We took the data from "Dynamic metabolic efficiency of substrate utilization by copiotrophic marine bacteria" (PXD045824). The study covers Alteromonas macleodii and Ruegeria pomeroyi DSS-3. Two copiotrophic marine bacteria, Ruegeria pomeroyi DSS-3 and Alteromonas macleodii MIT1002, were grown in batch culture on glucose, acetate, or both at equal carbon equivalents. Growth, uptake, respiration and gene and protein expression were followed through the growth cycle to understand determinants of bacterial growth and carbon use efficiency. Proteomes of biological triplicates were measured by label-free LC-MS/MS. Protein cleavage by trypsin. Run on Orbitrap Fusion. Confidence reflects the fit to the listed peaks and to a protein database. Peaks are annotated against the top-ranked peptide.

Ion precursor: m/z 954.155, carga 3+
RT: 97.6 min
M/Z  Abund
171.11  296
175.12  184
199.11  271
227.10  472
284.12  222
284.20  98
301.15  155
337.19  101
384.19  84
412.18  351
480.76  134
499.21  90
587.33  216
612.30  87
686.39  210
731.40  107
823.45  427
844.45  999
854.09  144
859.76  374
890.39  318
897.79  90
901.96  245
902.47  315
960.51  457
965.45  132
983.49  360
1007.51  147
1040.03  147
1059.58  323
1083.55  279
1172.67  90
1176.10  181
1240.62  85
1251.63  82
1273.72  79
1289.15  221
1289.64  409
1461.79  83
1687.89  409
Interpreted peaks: 175.12 is y1 +R, 587.33 is y5, 686.39 is y6 +V, 823.45 is y7 +H, 960.51 is y8 +H, 480.76 is y8++, 1059.58 is y9 +V, 1172.67 is y10 +I, 1273.72 is y11 +T, 1461.79 is y13 +ST, 731.40 is y13++, 1687.89 is y15 +PE, 844.45 is y15++, 901.96 is y16++ +D, 983.49 is y17++ +Y, 1040.03 is y18++ +L, 1083.55 is y19++ +S, 1176.10 is y21++ +GQ, 1240.62 is y22++ +E, 1289.15 is y23++ +P, 859.76 is y23+++, 171.11 is b2 +GL, 284.20 is b3 +L, 199.11 is internal-PE-CO, 227.10 is internal-PE, 284.12 is internal-PEG, 412.18 is internal-PEGQ, 499.21 is internal-PEGQS, 902.47 is y16++ iso1
First choice: GLLPEGQSLYDPESTTIVHHVNQGLR, probability 99%
Elemental formula: C125H198N36O41
Monoisotopic mass: 2859.4515 Da
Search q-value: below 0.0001
From protein: Protein translocase subunit SecA 1 (secA1, Q5LWK0)
Location: 280-305
Species: Ruegeria pomeroyi
Measured neutral mass: 2859.443 Da
Stretches of unproven order: G1-L2, G6-Q7, P12-E13, S14-T15, N22-L25